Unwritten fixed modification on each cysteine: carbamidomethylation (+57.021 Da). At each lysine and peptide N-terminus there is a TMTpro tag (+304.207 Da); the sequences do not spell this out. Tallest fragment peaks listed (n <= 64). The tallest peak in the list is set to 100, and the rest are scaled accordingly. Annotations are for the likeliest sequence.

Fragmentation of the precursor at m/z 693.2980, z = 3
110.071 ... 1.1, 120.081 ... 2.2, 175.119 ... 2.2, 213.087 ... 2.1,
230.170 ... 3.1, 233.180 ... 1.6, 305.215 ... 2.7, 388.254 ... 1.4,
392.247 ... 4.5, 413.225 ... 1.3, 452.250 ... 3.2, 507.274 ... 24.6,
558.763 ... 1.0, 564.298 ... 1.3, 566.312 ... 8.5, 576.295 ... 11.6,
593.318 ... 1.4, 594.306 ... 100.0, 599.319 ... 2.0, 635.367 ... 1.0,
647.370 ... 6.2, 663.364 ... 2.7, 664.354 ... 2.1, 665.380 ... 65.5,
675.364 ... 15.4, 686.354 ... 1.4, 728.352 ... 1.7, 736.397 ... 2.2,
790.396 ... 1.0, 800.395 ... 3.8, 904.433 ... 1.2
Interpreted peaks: 110.071 = Imm-H, 120.081 = Imm-F, 175.119 = y1, 305.215 = intact tag, 413.225 = y3, 452.250 = b1, 599.319 = b2, 664.354 = y6-CH4SO, 686.354 = b3, 728.352 = y6, 736.397 = b4-CH4SO, 800.395 = b4
Proposed sequence: M(+15.99)FSNPDNGS(+79.97)PAM(+15.99)THR (90%)
Chemical formula: C76[13C]7H130N23[15N]2O31PS2
Calculated monoisotopic mass: 2076.8719 Da
Precursor mass error: +0.1 ppm
Intensity explained: 9%
Protein's organism: Mus musculus
Measured neutral mass: 2076.872 Da
Order taken from the database: P5-S9, P10-M12, T13-H14

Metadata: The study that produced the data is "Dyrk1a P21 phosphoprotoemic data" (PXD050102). In terms of species, the sample is from Mus musculus. Recorded for this sample: material: whole brain; time: postnatal day 21; extract: phosphopeptide immunoaffinity enrichment. enzyme=trypsin. Instrument: Orbitrap Fusion; fragmentation: HCD.